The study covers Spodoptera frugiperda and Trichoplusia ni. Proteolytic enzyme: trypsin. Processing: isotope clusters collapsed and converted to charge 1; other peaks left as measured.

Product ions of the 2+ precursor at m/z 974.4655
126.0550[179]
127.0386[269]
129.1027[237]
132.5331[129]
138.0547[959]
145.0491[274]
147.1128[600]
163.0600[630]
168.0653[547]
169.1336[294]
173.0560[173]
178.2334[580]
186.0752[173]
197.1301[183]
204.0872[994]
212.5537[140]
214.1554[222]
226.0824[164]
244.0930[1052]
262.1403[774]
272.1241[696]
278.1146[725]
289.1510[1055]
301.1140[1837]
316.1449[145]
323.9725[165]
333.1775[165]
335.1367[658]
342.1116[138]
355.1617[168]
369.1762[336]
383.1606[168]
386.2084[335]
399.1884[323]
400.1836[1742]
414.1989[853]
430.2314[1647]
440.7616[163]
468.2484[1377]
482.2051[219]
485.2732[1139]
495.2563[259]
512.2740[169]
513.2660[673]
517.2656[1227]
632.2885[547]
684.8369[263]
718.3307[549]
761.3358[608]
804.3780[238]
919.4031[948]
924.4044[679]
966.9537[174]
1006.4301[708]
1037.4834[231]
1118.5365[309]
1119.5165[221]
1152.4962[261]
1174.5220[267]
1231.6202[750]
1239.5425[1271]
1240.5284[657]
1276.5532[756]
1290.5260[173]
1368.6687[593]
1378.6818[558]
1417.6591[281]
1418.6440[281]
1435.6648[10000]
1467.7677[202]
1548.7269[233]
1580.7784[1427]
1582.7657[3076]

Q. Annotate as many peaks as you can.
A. y1 (147.1128), y2 (262.1403), y3 (333.1775), y4 (430.2314), y5 (517.2656), y6 (632.2885), y7 (761.3358), y8 (924.4044), y9 (1037.4834), y10 (1152.4962), y11 (1239.5425), y13 (1435.6648), y13++ (718.3307), y14 (1548.7269), b3 (272.1241), b4 (400.1836), b5 (513.2660), y13-H2O (1417.6591), y13-NH3 (1418.6440), b4-NH3 (383.1606), b5-H2O (495.2563), a2 (129.1027), a5 (485.2732), internal PV-CO (169.1336), internal GD (173.0560), internal PV (197.1301), internal DQ (244.0930), internal GDQ (301.1140), internal PVSD (399.1884), internal GDQL (414.1989), internal PVSDL (512.2740)

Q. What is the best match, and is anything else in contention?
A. VGDQLPVSDLYEDSPAN(deam)K
Confidence: near certain

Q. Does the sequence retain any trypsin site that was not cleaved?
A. No missed sites.

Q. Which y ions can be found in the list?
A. y1, y2, y3, y4, y5, y6, y7, y8, y9, y10, y11, y13 and y14.

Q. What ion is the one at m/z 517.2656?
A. m/z 517.2656 is assigned as y5, that is, the last 5 residues (SPANK), charge 1+.